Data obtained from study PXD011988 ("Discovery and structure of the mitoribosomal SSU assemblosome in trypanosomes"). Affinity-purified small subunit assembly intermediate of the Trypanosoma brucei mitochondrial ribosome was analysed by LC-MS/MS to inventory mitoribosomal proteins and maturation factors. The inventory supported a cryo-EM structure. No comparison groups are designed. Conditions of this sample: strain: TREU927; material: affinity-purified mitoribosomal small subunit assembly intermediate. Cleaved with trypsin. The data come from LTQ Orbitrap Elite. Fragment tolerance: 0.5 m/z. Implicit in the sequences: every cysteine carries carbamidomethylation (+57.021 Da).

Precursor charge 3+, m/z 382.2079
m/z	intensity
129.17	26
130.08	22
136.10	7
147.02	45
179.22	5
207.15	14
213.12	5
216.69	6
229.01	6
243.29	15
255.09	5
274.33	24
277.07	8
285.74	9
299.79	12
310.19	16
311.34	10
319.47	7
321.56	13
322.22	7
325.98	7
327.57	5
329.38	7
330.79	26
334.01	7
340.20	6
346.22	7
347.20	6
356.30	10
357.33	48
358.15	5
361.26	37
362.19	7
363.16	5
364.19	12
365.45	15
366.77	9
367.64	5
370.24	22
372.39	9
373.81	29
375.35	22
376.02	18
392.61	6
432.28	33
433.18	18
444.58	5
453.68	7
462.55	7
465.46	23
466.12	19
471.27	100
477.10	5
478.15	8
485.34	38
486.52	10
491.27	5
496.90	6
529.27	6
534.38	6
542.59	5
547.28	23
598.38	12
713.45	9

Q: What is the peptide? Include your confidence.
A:
1) KQVELDAWR, 0.99

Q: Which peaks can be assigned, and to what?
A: 361.26 y2; 432.28 y3; 216.69 y3²⁺; 547.28 y4; 274.33 y4²⁺; 330.79 y5²⁺; 129.17 b2²⁺; 356.30 b3; 485.34 b4; 243.29 b4²⁺; 598.38 b5; 299.79 b5²⁺; 713.45 b6; 357.33 b6²⁺; 529.27 y4-H2O; 362.19 y2 13C; 486.52 b4 13C